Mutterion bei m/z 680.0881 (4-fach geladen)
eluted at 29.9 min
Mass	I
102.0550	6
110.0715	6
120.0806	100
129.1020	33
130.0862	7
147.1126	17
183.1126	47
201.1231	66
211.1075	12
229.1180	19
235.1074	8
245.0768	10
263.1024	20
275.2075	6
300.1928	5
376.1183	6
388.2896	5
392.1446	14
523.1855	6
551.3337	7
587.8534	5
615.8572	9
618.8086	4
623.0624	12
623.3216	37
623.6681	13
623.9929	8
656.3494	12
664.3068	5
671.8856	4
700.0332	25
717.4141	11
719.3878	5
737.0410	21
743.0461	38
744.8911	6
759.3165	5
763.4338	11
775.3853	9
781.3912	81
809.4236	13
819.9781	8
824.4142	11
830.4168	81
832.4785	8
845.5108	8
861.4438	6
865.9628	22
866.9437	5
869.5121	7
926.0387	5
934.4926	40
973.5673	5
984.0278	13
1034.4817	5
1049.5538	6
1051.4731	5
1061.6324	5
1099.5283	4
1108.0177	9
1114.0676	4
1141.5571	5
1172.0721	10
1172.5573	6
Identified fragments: y1 +K 147.1126, y2 +K 275.2075, y3 +L 388.2896, y6 +AEE 717.4141, y7 +K 845.5108, y8 +Q 973.5673, y9^2 +K 551.3337, y10^2 +E 615.8572, y12^2 +EE 744.8911, y13^2 +E 809.4236, y14^2 +I 865.9628, y15^2 +H 934.4926, y16^2 +V 984.0278, y16^3 656.3494, y17^2 +M 1049.5538, y17^3 700.0332, y18^2 +E 1114.0676, y18^3 743.0461, y19^3 +D 781.3912, y20^3 +F 830.4168, y20^4 623.0624, b2 +EV 229.1180, y1-H2O 129.1020, y1-NH3 130.0862, b2-H2O 211.1075, a1 102.0550, a2 201.1231, int FD-CO 235.1074, int DE 245.0768, int FD 263.1024, int DEM 376.1183, int FDE 392.1446, int FDEM 523.1855, H immonium 110.0715, F immonium 120.0806
Peptide: EVFDEMVHIEEEEKQKAEELKK
Confidence: firm, 99%
Elemental formula: C118H189N29O42S
Calculated monoisotopic mass: 2716.3266 Da
Precursor error: -1.2 ppm
Explained intensity: 72%
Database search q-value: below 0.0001
Taxon: Akkermansia muciniphila
Neutral mass: 2716.323 Da
Stretches of unproven order: E1-V2, A17-E19

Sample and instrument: Taxonomy: Akkermansia muciniphila ATCC BAA-835. Recorded for this sample: strain: MucT (ATCC BAA-835); material: cells; medium: basal medium; treatment: vehicle control; time: 21 h. Cleavage enzyme: trypsin. Mass spectrometer: Orbitrap Exploris 480. Fragmentation method: HCD.